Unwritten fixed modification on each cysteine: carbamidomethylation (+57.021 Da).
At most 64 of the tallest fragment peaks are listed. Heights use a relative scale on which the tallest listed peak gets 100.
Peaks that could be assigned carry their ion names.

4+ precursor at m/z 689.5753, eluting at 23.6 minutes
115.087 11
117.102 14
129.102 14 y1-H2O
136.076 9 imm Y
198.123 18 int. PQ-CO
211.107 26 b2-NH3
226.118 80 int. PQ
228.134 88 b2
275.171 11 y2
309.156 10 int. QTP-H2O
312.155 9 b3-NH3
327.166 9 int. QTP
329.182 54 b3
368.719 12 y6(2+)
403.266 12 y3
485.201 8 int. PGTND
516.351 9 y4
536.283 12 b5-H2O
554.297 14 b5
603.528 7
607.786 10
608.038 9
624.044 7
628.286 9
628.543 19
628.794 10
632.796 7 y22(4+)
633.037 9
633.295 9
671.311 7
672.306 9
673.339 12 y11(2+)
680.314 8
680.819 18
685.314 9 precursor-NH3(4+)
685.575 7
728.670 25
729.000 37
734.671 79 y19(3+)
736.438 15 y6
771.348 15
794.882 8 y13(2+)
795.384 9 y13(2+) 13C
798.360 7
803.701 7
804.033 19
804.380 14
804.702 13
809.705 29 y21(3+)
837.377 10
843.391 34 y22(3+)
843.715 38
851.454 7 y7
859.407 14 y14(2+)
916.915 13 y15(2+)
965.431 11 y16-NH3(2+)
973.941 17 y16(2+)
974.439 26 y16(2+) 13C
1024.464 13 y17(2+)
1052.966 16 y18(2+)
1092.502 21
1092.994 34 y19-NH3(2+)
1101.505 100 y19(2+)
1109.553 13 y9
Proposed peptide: VQTPQPGTNDENEHVEEDGYIKQK [confident, 99%]
Chemical formula: C116H179N33O45
Monoisotopic mass: 2754.2733 Da
Explained intensity: 70%
Bond coverage: 16 of 23
Neutral mass: 2754.272 Da

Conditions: Fragmentation type: HCD. No biological sample was used; the peptides were synthesised.